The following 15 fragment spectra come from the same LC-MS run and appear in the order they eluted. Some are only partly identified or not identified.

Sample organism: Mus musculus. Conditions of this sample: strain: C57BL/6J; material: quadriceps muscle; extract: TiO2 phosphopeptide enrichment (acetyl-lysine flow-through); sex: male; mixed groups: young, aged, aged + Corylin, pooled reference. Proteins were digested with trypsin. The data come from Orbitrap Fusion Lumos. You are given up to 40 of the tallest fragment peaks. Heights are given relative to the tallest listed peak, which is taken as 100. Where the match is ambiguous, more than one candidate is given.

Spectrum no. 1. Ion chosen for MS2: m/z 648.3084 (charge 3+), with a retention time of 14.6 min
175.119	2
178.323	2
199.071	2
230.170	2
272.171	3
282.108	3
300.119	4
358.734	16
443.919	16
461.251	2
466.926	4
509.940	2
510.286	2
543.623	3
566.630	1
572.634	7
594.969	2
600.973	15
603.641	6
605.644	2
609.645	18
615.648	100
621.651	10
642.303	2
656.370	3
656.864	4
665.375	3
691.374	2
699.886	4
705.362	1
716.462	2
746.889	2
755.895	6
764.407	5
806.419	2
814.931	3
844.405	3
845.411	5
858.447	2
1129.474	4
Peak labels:
- 175.12: y1 +R
- 272.17: y2 +P
- 716.46: y4 +K[+229.1629]S
- 358.73: y4++
- 510.29: y7++ +TSD
- 665.38: y10++ +PGR
- 656.37: y10-H2O++
- 656.86: y10-NH3++
- 699.89: y11-H3PO4++
- 764.41: y12-H3PO4++
- 814.93: y13-H3PO4++
- 858.45: y14-H3PO4++
- 199.07: b2-H2O
- 300.12: b3-H2O
- 1129.47: b11-H3PO4
- 615.65: prec-H3PO4+++
- 642.30: prec-H2O+++
- 230.17: intact tag
Peptide: [+42.0106]-SSTES[+79.9663]PGRTSDK[+229.1629]SPR
Reliability: 0.65
Close rivals: [+42.0106]-SSTESPGRTS[+79.9663]DK[+229.1629]SPR - 0.20; [+42.0106]-SSTESPGRT[+79.9663]SDK[+229.1629]SPR - 0.15

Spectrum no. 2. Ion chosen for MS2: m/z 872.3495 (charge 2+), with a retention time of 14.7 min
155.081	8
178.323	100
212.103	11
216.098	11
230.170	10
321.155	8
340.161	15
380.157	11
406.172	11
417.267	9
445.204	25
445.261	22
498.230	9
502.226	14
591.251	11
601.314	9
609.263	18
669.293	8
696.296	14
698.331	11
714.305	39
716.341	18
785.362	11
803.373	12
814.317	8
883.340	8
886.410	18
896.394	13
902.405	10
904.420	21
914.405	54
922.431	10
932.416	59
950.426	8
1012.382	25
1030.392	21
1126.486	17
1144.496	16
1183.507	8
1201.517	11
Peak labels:
- 445.20: y5
- 502.23: y6 +G
- 714.31: y8 +PD
- 445.26: b2 +[+229.1629]-SQ
- 814.32: b5 +SS[+79.9663]D
- 1030.39: b7 +SE
- 216.10: y2-H2O
- 696.30: y8-H2O
- 601.31: b4-H3PO4
- 716.34: b5-H3PO4
- 803.37: b6-H3PO4
- 883.34: b6-H2O
- 932.42: b7-H3PO4
- 1012.38: b7-H2O
- 1144.50: b9-H3PO4
- 1201.52: b10-H3PO4
- 417.27: a2
- 155.08: int(GP)
- 212.10: int(GPG)
- 340.16: int(PGGQ)
- 230.17: intact tag
Peptide: [+229.1629]-SQSS[+79.9663]DSEPDGPGGQS
Reliability: 0.50
Close rivals: [+229.1629]-SQS[+79.9663]SDSEPDGPGGQS - 0.45

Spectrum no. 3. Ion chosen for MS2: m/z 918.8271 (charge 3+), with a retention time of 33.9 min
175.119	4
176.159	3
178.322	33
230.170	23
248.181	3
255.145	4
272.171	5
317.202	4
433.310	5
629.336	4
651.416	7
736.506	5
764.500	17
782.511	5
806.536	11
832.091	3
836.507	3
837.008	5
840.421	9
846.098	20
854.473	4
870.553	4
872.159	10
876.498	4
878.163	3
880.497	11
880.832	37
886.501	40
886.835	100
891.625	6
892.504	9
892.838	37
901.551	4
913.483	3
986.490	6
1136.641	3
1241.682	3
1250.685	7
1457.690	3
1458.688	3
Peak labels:
- 175.12: y1 +R
- 272.17: y2 +P
- 629.34: y6
- 986.49: y9 +VEE
- 1457.69: y14
- 317.20: b1 +[+229.1629]-S
- 255.15: y2-NH3
- 1241.68: b18-H3PO4++
- 230.17: intact tag
- 1458.69: y14 13C
Peptide: [+229.1629]-SS[+79.9663]VK[+229.1629]K[+229.1629]GPTTDVEEAGQTPR
Reliability: 0.75
Close rivals: [+229.1629]-SSVK[+229.1629]K[+229.1629]GPTT[+79.9663]DVEEAGQTPR - 0.10; [+229.1629]-SSVK[+229.1629]K[+229.1629]GPT[+79.9663]TDVEEAGQTPR - 0.05

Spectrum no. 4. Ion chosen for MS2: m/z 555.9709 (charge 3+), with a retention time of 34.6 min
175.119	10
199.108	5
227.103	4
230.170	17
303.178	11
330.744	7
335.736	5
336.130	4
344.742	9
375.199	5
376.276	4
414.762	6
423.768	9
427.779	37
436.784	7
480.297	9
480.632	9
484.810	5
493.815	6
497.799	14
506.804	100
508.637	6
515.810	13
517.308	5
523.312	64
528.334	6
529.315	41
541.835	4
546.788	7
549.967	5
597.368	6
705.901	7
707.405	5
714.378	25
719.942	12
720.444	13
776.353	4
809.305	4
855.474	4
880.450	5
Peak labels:
- 175.12: y1 +R
- 375.20: y3 +AE
- 714.38: y6 +PIE
- 344.74: b2++ +[+229.1629]-K[+229.1629]T
- 880.45: y8-H3PO4
- 335.74: b2-H2O++
- 427.78: b4-H3PO4++
- 597.37: b7-H3PO4++
- 523.31: prec-H3PO4+++
- 549.97: prec-H2O+++
- 230.17: intact tag
Peptide: [+229.1629]-K[+229.1629]TPS[+79.9663]PIEAER
Reliability: 0.85
Formula: C64[13C]8H123N16[15N]2O24P; Mass error: +0.3 ppm

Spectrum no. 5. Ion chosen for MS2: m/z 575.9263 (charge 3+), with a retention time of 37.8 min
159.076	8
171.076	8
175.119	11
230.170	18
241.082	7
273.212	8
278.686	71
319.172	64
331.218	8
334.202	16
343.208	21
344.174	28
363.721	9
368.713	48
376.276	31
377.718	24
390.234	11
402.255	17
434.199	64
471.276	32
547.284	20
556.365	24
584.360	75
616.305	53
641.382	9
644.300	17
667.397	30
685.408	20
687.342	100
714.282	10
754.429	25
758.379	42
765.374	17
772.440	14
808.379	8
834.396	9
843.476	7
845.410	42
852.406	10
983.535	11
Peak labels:
- 175.12: y1 +R
- 319.17: y3 +GS
- 434.20: y4 +D
- 547.28: y5 +I
- 714.28: y6 +S[+79.9663]
- 331.22: b1 +[+229.1629]-T
- 402.26: b2 +A
- 616.31: y6-H3PO4
- 687.34: y7-H3PO4
- 344.17: y7-H3PO4++
- 758.38: y8-H3PO4
- 845.41: y9-H3PO4
- 471.28: b3-H3PO4
- 584.36: b4-H3PO4
- 685.41: b5-H3PO4
- 765.37: b5-H2O
- 772.44: b6-H3PO4
- 852.41: b6-H2O
- 843.48: b7-H3PO4
- 159.08: int(SA)
- 230.17: intact tag
Peptide: [+229.1629]-TAS[+79.9663]LTSAAS[+79.9663]IDGSR
Reliability: 0.99
Formula: C61[13C]4H115N18[15N]O31P2; Mass error: -0.9 ppm

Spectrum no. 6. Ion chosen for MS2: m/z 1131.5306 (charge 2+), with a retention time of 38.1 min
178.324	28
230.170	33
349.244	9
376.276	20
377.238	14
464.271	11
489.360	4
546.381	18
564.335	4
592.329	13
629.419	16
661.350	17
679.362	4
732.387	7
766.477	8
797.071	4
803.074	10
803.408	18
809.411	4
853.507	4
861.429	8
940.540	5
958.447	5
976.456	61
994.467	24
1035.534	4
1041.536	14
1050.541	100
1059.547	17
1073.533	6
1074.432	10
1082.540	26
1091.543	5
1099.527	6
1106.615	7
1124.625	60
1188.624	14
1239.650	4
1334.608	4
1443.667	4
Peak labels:
- 376.28: y1 +K[+229.1629]
- 489.36: y2 +I
- 546.38: y3 +G
- 1188.62: y9
- 377.24: b1 +[+229.1629]-F
- 464.27: b2 +S
- 592.33: b3 +Q
- 1074.43: b7
- 629.42: y4-CH4SO
- 766.48: y5-CH4SO
- 853.51: y6-CH4SO
- 940.54: y7-CH4SO
- 1124.63: y9-CH4SO
- 1239.65: y10-CH4SO
- 661.35: b4-H3PO4
- 732.39: b5-H3PO4
- 861.43: b6-H3PO4
- 976.46: b7-H3PO4
- 1334.61: b11-H3PO4
- 349.24: a1
- 564.34: a3
- 1082.54: prec-H3PO4++
- 1099.53: prec-CH4SO++
- 230.17: intact tag
Peptide: [+229.1629]-FSQS[+79.9663]AEDPSSSHM[+15.9949]GIK[+229.1629]
Reliability: 0.99
Formula: C87[13C]8H151N22[15N]2O35PS; Mass error: +1.1 ppm

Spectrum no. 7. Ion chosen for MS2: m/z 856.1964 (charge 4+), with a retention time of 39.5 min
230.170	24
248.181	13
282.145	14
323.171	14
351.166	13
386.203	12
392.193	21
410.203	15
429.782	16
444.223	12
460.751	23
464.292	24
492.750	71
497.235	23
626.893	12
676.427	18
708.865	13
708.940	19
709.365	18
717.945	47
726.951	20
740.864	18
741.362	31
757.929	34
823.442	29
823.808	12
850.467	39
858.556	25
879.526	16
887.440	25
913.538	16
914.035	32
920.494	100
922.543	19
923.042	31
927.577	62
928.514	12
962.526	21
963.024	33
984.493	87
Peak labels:
- 887.44: y8
- 444.22: y8++
- 984.49: y9 +P
- 492.75: y9++
- 740.86: y14++
- 858.56: b3 +[+229.1629]-RK[+229.1629]D
- 429.78: b3++
- 626.89: b7++
- 676.43: b8++ +V
- 823.44: y8-CH4SO
- 920.49: y9-CH4SO
- 460.75: y9-CH4SO++
- 708.87: y14-CH4SO++
- 927.58: b4-H2O
- 464.29: b4-H2O++
- 717.95: b9-H3PO4++
- 757.93: b9-H2O++
- 922.54: b13-H3PO4++
- 962.53: b13-H2O++
- 963.02: b13-NH3++
- 282.15: int(SPP)
- 323.17: int(PPQ)
- 410.20: int(PPQS)
- 497.24: int(PPSSQ)
- 230.17: intact tag
- 709.37: y14-CH4SO++ 13C
- 741.36: y14++ 13C
- 923.04: b13-H3PO4++ 13C
Peptide: [+229.1629]-RK[+229.1629]DSPPLVT[+79.9663]PPQSPPSSQPPAM[+15.9949]TQAPR
Reliability: 0.55
Close rivals: [+229.1629]-RK[+229.1629]DSPPLVTPPQS[+79.9663]PPSSQPPAM[+15.9949]TQAPR - 0.30; [+229.1629]-RK[+229.1629]DS[+79.9663]PPLVTPPQSPPSSQPPAM[+15.9949]TQAPR - 0.05

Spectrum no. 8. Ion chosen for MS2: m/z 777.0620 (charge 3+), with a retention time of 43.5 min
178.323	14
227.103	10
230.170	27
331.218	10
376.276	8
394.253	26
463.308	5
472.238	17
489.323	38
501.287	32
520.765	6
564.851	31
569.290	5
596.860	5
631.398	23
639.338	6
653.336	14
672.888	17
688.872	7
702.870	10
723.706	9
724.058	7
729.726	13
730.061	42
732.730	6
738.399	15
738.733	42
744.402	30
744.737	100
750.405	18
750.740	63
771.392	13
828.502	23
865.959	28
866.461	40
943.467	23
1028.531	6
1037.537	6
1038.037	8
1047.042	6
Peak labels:
- 376.28: y1 +K[+229.1629]
- 463.31: y2 +S
- 631.40: y4 +PA
- 394.25: y5++ +R
- 564.85: y8++ +LLD
- 672.89: y10++ +TD
- 865.96: y14++
- 331.22: b1 +[+229.1629]-T
- 501.29: b3-H3PO4
- 744.40: prec-H3PO4+++
- 771.39: prec-NH3+++
- 230.17: intact tag
- 866.46: y14++ 13C
Peptide: [+229.1629]-TTS[+79.9663]PSSDTDLLDRPASK[+229.1629]
Reliability: 0.85
Close rivals: [+229.1629]-TT[+79.9663]SPSSDTDLLDRPASK[+229.1629] - 0.10
Formula: C89[13C]8H164N23[15N]2O38P; Mass error: +1.1 ppm

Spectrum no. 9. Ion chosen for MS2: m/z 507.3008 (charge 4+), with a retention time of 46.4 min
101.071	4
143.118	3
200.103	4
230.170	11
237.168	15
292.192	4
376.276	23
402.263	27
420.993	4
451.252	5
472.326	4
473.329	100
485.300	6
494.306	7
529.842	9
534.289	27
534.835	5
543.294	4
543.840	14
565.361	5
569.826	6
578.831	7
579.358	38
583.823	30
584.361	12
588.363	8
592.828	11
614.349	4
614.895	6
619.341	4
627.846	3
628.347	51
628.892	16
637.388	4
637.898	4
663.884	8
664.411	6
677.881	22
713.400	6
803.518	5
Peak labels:
- 376.28: y1 +K[+229.1629]
- 473.33: y2 +P
- 237.17: y2++
- 451.25: b3++ +[+229.1629]-FK[+229.1629]S[+79.9663]
- 543.29: b5++ +PS
- 592.83: b6++ +V
- 628.35: b7++ +A
- 677.88: b8++ +V
- 713.40: b9++ +A
- 584.36: y3-NH3
- 803.52: b3-H3PO4
- 402.26: b3-H3PO4++
- 494.31: b5-H3PO4++
- 534.29: b5-H2O++
- 543.84: b6-H3PO4++
- 583.82: b6-H2O++
- 579.36: b7-H3PO4++
- 619.34: b7-H2O++
- 628.89: b8-H3PO4++
- 664.41: b9-H3PO4++
- 200.10: int(AQ)
- 101.07: imm(Q)
- 230.17: intact tag
Peptide: [+229.1629]-FK[+229.1629]S[+79.9663]PSVAVAQPK[+229.1629]
Reliability: 0.99
Formula: C82[13C]12H156N18[15N]3O25P; Mass error: +5.3 ppm

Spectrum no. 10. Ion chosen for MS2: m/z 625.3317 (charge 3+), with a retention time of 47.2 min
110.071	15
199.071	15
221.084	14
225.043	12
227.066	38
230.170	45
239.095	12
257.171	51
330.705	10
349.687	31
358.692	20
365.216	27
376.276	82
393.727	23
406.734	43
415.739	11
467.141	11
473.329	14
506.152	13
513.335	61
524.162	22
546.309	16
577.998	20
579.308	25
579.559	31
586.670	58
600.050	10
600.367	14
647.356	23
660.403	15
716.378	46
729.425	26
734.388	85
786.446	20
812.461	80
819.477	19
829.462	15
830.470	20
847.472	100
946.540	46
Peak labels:
- 376.28: y1 +K[+229.1629]
- 513.34: y2 +H
- 257.17: y2++
- 660.40: y3 +F
- 330.71: y3++
- 546.31: b3 +[+229.1629]-TTN
- 647.36: b4 +T
- 734.39: b5 +S
- 847.47: b6 +L
- 946.54: b7 +V
- 729.43: y4-H3PO4
- 365.22: y4-H3PO4++
- 830.47: y5-H3PO4
- 415.74: y5-H3PO4++
- 716.38: b5-H2O
- 829.46: b6-H2O
- 819.48: a6
- 110.07: imm(H)
- 230.17: intact tag
Peptide: [+229.1629]-TTNTSLVTS[+79.9663]FHK[+229.1629]
Reliability: 0.99
Formula: C74[13C]8H135N18[15N]2O27P; Mass error: -1.0 ppm

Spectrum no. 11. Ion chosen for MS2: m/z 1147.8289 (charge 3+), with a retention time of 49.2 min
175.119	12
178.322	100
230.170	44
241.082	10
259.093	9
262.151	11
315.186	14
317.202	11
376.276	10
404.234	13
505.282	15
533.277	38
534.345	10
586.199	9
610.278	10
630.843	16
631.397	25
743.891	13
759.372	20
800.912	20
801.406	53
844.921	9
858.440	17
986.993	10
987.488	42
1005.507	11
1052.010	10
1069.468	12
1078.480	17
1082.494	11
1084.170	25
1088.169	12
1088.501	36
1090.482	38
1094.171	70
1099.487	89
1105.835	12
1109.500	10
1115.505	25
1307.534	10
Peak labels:
- 175.12: y1 +R
- 262.15: y2 +S
- 610.28: y6
- 317.20: b1 +[+229.1629]-S
- 404.23: b2 +S
- 533.28: b3 +E
- 759.37: b5 +PE
- 858.44: b6 +V
- 1005.51: b7 +F
- 630.84: b9++ +VR
- 800.91: b12++ +PQD
- 986.99: b16++
- 505.28: a3
- 230.17: intact tag
Peptide: [+229.1629]-SSEPEVFVRPQDSIGDEASEEM[+15.9949]S[+79.9663]SSSSSR
Reliability: 0.40
Close rivals: [+229.1629]-SSEPEVFVRPQDSIGDEAS[+79.9663]EEM[+15.9949]SSSSSSR - 0.30; [+229.1629]-SSEPEVFVRPQDSIGDEASEEM[+15.9949]SSSSS[+79.9663]SR - 0.05; [+229.1629]-SSEPEVFVRPQDSIGDEASEEM[+15.9949]SSS[+79.9663]SSSR - 0.05

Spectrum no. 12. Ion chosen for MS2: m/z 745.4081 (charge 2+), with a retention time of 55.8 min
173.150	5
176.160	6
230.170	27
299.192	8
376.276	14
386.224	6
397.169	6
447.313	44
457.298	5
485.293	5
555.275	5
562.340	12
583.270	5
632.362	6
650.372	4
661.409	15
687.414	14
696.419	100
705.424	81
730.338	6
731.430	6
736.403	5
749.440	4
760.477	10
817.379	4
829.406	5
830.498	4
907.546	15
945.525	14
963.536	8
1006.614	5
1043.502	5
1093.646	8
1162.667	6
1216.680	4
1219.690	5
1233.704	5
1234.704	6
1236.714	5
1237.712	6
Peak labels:
- 376.28: y1 +K[+229.1629]
- 447.31: y2 +A
- 562.34: y3 +D
- 661.41: y4 +V
- 760.48: y5 +V
- 907.55: y6 +F
- 1006.61: y7 +V
- 1093.65: y8 +S
- 397.17: b1 +[+229.1629]-S[+79.9663]
- 583.27: b3 +SV
- 730.34: b4 +F
- 829.41: b5 +V
- 1043.50: b7 +VD
- 386.22: b2-H3PO4
- 485.29: b3-H3PO4
- 632.36: b4-H3PO4
- 731.43: b5-H3PO4
- 830.50: b6-H3PO4
- 945.53: b7-H3PO4
- 555.28: a3
- 696.42: prec-H3PO4++
- 736.40: prec-H2O++
- 230.17: intact tag
Peptide: [+229.1629]-S[+79.9663]SVFVVDAK[+229.1629]
Reliability: 0.99
Formula: C59[13C]8H111N12[15N]2O21P; Mass error: +1.4 ppm

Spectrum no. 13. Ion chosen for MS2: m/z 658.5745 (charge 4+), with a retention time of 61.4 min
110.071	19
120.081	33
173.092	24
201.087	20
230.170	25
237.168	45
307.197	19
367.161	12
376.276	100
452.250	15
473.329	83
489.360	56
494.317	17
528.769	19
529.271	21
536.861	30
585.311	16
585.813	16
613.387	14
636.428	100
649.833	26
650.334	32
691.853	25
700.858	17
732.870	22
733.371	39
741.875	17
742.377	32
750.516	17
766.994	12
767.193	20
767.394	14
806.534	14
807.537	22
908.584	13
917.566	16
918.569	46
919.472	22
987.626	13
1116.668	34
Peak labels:
- 376.28: y1 +K[+229.1629]
- 473.33: y2 +P
- 237.17: y2++
- 919.47: b7
- 528.77: b8++ +H
- 585.31: b9++ +L
- 649.83: b10++ +E
- 613.39: y4-H3PO4
- 307.20: y4-H3PO4++
- 741.88: b12-H2O++
- 110.07: imm(H)
- 120.08: imm(F)
- 230.17: intact tag
- 529.27: b8++ 13C
- 585.81: b9++ 13C
- 650.33: b10++ 13C
Peptide: [+229.1629]-GPEGFTTHLETTFTGDGT[+79.9663]PK[+229.1629]
Reliability: 0.85
Formula: C108[13C]8H178N25[15N]2O40P; Mass error: +0.7 ppm

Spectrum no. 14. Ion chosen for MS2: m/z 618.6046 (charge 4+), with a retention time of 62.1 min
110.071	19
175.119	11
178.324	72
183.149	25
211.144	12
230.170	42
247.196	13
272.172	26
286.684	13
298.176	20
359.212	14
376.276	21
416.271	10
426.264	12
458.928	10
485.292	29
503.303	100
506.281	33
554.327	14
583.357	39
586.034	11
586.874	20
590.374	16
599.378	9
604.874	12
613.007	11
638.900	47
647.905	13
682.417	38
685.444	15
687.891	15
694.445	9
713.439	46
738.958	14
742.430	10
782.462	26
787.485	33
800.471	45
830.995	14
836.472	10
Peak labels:
- 175.12: y1 +R
- 272.17: y2 +P
- 583.36: y5 +PTI
- 687.89: y10++
- 458.93: y10+++
- 836.47: y13++ +PLS
- 416.27: b2 +[+229.1629]-VS
- 503.30: b3 +S
- 713.44: b5 +PL
- 800.47: b6 +S
- 590.37: y9-H3PO4++
- 638.90: y10-H3PO4++
- 682.42: y11-H3PO4++
- 738.96: y12-H3PO4++
- 787.49: y13-H3PO4++
- 831.00: y14-H3PO4++
- 485.29: b3-H2O
- 782.46: b6-H2O
- 685.44: a5
- 183.15: int(PL-CO)
- 211.14: int(PL)
- 298.18: int(SPL)
- 230.17: intact tag
Peptide: [+229.1629]-VSSPLSPLSPGIK[+229.1629]S[+79.9663]PTIPR
Reliability: 0.95
Formula: C103[13C]8H190N25[15N]2O33P; Mass error: -3.0 ppm

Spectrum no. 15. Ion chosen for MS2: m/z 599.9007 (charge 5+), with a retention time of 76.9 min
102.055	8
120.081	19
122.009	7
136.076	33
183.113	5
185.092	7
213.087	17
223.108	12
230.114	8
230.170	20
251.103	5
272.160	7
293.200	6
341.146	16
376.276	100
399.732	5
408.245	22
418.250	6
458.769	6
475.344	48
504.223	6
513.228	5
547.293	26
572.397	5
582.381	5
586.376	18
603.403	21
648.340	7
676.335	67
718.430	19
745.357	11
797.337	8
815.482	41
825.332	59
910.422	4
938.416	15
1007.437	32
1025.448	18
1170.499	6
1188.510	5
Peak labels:
- 376.28: y1 +K[+229.1629]
- 475.34: y2 +V
- 603.40: y3 +Q
- 718.43: y4 +D
- 815.48: y5 +P
- 408.25: y5++
- 458.77: y6++ +T
- 418.25: b2 +[+229.1629]-ST
- 547.29: b3 +E
- 676.34: b4 +E
- 825.33: b5 +C[+45.9877]
- 938.42: b6 +L
- 1025.45: b7 +S
- 1188.51: b8 +Y
- 586.38: y3-NH3
- 399.73: y5-NH3++
- 1007.44: b7-H2O
- 1170.50: b8-H2O
- 648.34: a4
- 797.34: a5
- 910.42: a6
- 185.09: int(PD-CO)
- 213.09: int(PD)
- 223.11: int(SY-CO)
- 251.10: int(SY)
- 272.16: int(TGL)
- 341.15: int(PDQ)
- 102.06: imm(E)
- 120.08: imm(F)
- 136.08: imm(Y)
- 230.17: intact tag
Peptide: [+229.1629]-STEEC[+45.9877]LSYFGVSETTGLTPDQVK[+229.1629]
Reliability: 0.99
Formula: C124[13C]8H209N27[15N]2O45S2; Mass error: +2.1 ppm